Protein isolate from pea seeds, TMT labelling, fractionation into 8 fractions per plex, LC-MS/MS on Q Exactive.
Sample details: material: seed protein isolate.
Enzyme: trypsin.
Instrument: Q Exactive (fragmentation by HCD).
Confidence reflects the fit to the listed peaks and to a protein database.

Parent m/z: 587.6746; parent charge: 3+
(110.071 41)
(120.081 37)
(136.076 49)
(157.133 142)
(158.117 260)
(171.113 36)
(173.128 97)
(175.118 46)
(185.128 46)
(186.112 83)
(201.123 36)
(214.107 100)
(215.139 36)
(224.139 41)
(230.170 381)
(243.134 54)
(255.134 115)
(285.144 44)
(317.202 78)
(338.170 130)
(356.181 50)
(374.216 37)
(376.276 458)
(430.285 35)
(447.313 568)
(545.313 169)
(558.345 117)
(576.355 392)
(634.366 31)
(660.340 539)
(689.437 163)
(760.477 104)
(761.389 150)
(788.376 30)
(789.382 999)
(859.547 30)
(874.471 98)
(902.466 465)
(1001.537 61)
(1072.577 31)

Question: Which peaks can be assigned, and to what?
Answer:
- y1 +K[+229.1629], 376.276
- y2 +A, 447.313
- y3 +E, 576.355
- y4 +L, 689.437
- y5 +A, 760.477
- y6 +V, 859.547
- b1 +[+229.1629]-S, 317.202
- b2 +I, 430.285
- b3 +D, 545.313
- b4 +D, 660.340
- b5 +E, 789.382
- b6 +I, 902.466
- b7 +V, 1001.537
- b8 +A, 1072.577
- y3-18, 558.345
- a5, 761.389
- a6, 874.471
- int. AL-28, 157.133
- int. VA, 171.113
- int. AL, 185.128
- int. EI-28, 215.139
- int. EI, 243.134
- cleaved tag, 230.170

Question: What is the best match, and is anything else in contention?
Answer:
* [+229.1629]-SIDDEIVALEAK[+229.1629] (0.99)

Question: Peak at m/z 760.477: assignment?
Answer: The peak at m/z 760.477 is assigned to y5, which represents the last 5 residues (ALEAK), charge 1+.

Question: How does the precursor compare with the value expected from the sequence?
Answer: The computed m/z is 587.6731; the error is therefore +2.6 ppm.

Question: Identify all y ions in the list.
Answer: y1, y2, y3, y4, y5 and y6.

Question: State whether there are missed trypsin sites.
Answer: No.